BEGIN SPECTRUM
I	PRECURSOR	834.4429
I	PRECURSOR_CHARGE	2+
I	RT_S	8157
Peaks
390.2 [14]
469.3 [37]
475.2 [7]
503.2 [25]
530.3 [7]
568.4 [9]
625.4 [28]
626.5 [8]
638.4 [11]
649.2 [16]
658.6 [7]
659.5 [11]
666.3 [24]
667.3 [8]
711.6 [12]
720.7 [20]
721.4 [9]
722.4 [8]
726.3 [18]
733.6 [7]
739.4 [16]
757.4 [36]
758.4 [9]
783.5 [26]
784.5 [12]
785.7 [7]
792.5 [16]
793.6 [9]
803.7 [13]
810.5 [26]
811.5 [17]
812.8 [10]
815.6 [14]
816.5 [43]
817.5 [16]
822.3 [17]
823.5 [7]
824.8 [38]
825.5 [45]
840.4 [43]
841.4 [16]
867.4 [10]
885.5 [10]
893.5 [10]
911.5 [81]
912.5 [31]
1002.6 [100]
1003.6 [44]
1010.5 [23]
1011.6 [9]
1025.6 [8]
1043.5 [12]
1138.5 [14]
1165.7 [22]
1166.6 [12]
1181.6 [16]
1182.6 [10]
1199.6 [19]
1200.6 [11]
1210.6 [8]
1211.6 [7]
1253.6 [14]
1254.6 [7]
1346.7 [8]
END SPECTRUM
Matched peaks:
ion	m/z
y3	469.3
b5	530.3
y4	568.4
y5	625.4
y5 iso1	626.5
y6	726.3
y14++	733.6
b7-H2O	739.4
b7	757.4
b7 iso1	758.4
y7	783.5
y7 iso1	784.5
b8-H2O	810.5
b8-H2O iso1	811.5
precursor-H2O++	825.5
y8	840.4
y8 iso1	841.4
b9-H2O	867.4
b9	885.5
y9-H2O	893.5
y9	911.5
y9 iso1	912.5
y10	1010.5
y10 iso1	1011.6
b11-H2O	1025.6
b11	1043.5
y11	1138.5
b13-H2O	1181.6
b13	1199.6
b13 iso1	1200.6
y12	1253.6
y12 iso1	1254.6
b14	1346.7
Call: TTVLDQVAGGTGVFFR
ID confidence: 99%
Chemical formula: C75H118N20O23
Theoretical neutral mass: 1666.8679 Da
Precursor error: +2.0 ppm
Matched intensity: 53%
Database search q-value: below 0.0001

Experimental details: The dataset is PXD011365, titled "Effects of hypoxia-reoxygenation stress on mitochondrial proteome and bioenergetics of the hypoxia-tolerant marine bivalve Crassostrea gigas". Species sampled: Magallana gigas. Enzyme used for proteolysis: trypsin. The experiment used CID for fragmentation. Fragment tolerance: 0.5 m/z.